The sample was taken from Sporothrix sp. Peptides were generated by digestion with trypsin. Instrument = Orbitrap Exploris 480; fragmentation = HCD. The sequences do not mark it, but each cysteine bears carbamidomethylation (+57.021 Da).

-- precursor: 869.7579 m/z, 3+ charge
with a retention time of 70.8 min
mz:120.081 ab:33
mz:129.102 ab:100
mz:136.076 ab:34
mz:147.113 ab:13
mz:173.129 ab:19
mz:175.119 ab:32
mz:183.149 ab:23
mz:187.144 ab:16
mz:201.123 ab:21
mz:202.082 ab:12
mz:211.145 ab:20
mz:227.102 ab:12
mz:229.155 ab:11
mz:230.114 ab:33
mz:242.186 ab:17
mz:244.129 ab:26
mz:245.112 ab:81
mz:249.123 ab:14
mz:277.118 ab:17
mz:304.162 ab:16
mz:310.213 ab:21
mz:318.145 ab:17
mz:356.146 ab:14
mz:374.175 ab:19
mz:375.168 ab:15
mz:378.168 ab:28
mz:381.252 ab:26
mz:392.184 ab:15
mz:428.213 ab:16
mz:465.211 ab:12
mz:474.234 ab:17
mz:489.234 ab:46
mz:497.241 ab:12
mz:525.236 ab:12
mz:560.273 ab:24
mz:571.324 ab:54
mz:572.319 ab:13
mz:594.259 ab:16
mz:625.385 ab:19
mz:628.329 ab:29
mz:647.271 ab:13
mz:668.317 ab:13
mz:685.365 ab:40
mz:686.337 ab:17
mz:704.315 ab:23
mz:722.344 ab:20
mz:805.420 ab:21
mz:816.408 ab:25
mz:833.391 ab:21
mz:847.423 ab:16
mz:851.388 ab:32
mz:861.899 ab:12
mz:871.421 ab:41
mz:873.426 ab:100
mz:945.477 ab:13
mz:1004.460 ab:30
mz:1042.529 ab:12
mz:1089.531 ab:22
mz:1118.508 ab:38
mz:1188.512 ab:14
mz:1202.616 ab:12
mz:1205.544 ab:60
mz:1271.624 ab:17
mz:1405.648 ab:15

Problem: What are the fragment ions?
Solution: 136.076 = imm(Y); 175.119 = y1; 202.082 = internal GGS; 242.186 = b2; 304.162 = y2; 356.146 = internal PEE; 428.213 = y8-H2O++; 571.324 = y5; 594.259 = y11-H2O++; 647.271 = internal PEEYQ; 685.365 = y6; 816.408 = y7; 871.421 = b7-NH3; 873.426 = y8; 945.477 = b8; 1004.460 = y9; 1089.531 = b10; 1118.508 = y10; 1188.512 = y11-NH3; 1202.616 = b11; 1205.544 = y11; 1271.624 = b12-H2O; 1405.648 = y13

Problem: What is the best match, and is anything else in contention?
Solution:
- LKPEEYQGGSISISNMGMNPAVER (99%)

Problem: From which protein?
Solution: Acetyltransferase component of pyruvate dehydrogenase complex (LAT1, A0ABP0B9N1, Sporothrix eucalyptigena), residues 370 to 393.